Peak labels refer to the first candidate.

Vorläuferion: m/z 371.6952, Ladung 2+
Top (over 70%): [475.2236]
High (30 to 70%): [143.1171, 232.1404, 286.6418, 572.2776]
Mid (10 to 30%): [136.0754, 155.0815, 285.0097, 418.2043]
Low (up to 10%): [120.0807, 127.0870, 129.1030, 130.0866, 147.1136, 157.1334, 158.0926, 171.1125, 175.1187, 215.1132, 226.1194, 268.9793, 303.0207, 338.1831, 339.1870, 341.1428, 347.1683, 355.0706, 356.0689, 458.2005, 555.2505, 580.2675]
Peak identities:
m/z 175.1187: y1 +R
m/z 232.1404: y2 +G
m/z 347.1683: y3 +D
m/z 418.2043: y4 +A
m/z 475.2236: y5 +G
m/z 572.2776: y6 +P
m/z 286.6418: y6^2
m/z 171.1125: b2 +GL
m/z 158.0926: y1-17
m/z 215.1132: y2-17
m/z 458.2005: y5-17
m/z 555.2505: y6-17
m/z 143.1171: a2
m/z 127.0870: internal-PG-28
m/z 155.0815: internal-PG
m/z 226.1194: internal-PGA
m/z 341.1428: internal-PGAD
Peptide candidates:
* GLPGADGR (prob. 0.99)
PTMs: none
Elemental formula: C30H51N11O11
Intensity explained: 79%
Source protein: Collagen alpha-2(I) chain (Col1a2, P02466)
Species: Rattus norvegicus
Neutral mass: 741.376 Da
Stretches of unproven order: G1-L2

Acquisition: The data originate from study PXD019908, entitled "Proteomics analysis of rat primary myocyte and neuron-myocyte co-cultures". Sample species: Rattus norvegicus. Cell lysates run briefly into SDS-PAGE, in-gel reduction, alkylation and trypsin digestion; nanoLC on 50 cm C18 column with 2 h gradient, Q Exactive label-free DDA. Recorded for this sample: material: neonatal cardiomyocyte and sympathetic neuron co-culture cells; treatment: co-culture with sympathetic stellate neurons. The peptides result from digestion with trypsin. The experiment used Q Exactive as its mass spectrometer.